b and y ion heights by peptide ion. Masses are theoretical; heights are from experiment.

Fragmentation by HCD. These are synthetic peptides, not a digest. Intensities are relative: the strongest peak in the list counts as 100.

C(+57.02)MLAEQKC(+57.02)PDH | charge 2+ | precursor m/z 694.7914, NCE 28
mz[292.078]=100.0 "b2" / mz[984.420]=68.9 "y8" / mz[405.162]=62.0 "b3" / mz[156.077]=59.9 "y1" / mz[368.156]=46.1 "y3" /
mz[1097.504]=44.9 "y9" / mz[528.187]=43.0 "y4" / mz[913.383]=39.2 "y7" / mz[549.256]=28.2 "y9++" / mz[656.282]=20.2 "y5" /
mz[784.341]=19.8 "y6" / mz[1021.426]=19.8 "b8" / mz[1233.506]=18.4 "b10" / mz[476.200]=17.5 "b4" / mz[614.776]=10.7 "y10++" /
mz[271.104]=8.8 "y2" / mz[605.242]=8.6 "b5" / mz[492.714]=6.9 "y8++" / mz[733.301]=6.3 "b6" / mz[861.396]=5.8 "b7" /
mz[1228.545]=3.0 "y10"

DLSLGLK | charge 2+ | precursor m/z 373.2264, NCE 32
mz[517.334]=100.0 "y5" / mz[317.218]=42.8 "y3" / mz[147.113]=30.5 "y1" / mz[430.302]=17.6 "y4" / mz[260.197]=13.2 "y2" /
mz[229.118]=12.6 "b2" / mz[630.419]=10.4 "y6" / mz[316.150]=2.1 "b3"

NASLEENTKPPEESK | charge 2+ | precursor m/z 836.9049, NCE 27
mz[686.336]=100.0 "y6" / mz[744.365]=29.5 "y13++" / mz[1287.606]=21.0 "y11" / mz[186.087]=18.2 "b2" / mz[987.474]=17.1 "b9" /
mz[234.145]=13.9 "y2" / mz[1029.521]=12.9 "y9" / mz[1158.564]=12.7 "y10" / mz[859.379]=11.8 "b8" / mz[915.478]=10.6 "y8" /
mz[700.849]=10.3 "y12++" / mz[644.289]=9.6 "b6" / mz[644.307]=9.6 "y11++" / mz[814.430]=9.5 "y7" / mz[1400.690]=7.8 "y12" /
mz[273.119]=7.6 "b3" / mz[1439.665]=7.6 "b13" / mz[515.246]=7.0 "b5" / mz[363.187]=7.0 "y3" / mz[779.883]=6.5 "y14++" /
mz[589.283]=5.9 "y5" / mz[1084.527]=5.2 "b10" / mz[1310.622]=4.1 "b12" / mz[386.203]=3.9 "b4" / mz[758.332]=3.8 "b7" /
mz[147.113]=3.6 "y1"

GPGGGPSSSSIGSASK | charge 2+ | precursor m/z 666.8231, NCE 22
mz[326.146]=100.0 "b5" / mz[1007.500]=81.2 "y11" / mz[638.312]=53.8 "y15++" / mz[449.235]=48.1 "y5" / mz[269.124]=36.7 "b4" /
mz[736.384]=35.3 "y8" / mz[1178.565]=33.0 "y14" / mz[1064.522]=30.8 "y12" / mz[589.786]=24.5 "y14++" / mz[155.081]=24.2 "b2" /
mz[234.145]=22.6 "y2" / mz[212.103]=22.4 "b3" / mz[504.254]=21.0 "y11++" / mz[884.411]=20.4 "b11" / mz[305.182]=19.4 "y3" /
mz[823.416]=19.4 "y9" / mz[510.231]=15.6 "b7" / mz[532.765]=14.9 "y12++" / mz[597.263]=14.5 "b8" / mz[147.113]=14.5 "y1" /
mz[1121.543]=13.9 "y13" / mz[392.214]=11.5 "y4" / mz[562.320]=11.5 "y6" / mz[561.275]=9.7 "y13++" / mz[1099.501]=9.2 "b14" /
mz[684.295]=9.2 "b9" / mz[910.448]=7.6 "y10" / mz[1186.533]=6.8 "b15" / mz[771.327]=6.4 "b10" / mz[1028.464]=5.9 "b13" /
mz[941.432]=5.7 "b12" / mz[423.199]=5.6 "b6"

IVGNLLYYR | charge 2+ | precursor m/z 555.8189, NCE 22
mz[898.478]=100.0 "y7" / mz[213.160]=44.6 "b2" / mz[614.330]=23.7 "y4" / mz[501.246]=16.3 "y3" / mz[997.547]=12.1 "y8" /
mz[727.414]=7.8 "y5" / mz[497.308]=7.4 "b5" / mz[384.224]=6.6 "b4" / mz[499.277]=6.0 "y8++" / mz[841.457]=5.2 "y6" /
mz[338.182]=5.0 "y2" / mz[270.181]=3.8 "b3" / mz[610.392]=2.7 "b6" / mz[175.119]=2.0 "y1" / mz[449.743]=0.7 "y7++" /
mz[773.456]=0.7 "b7" / mz[936.519]=0.3 "b8" / mz[421.232]=0.3 "y6++" / mz[364.211]=0.1 "y5++"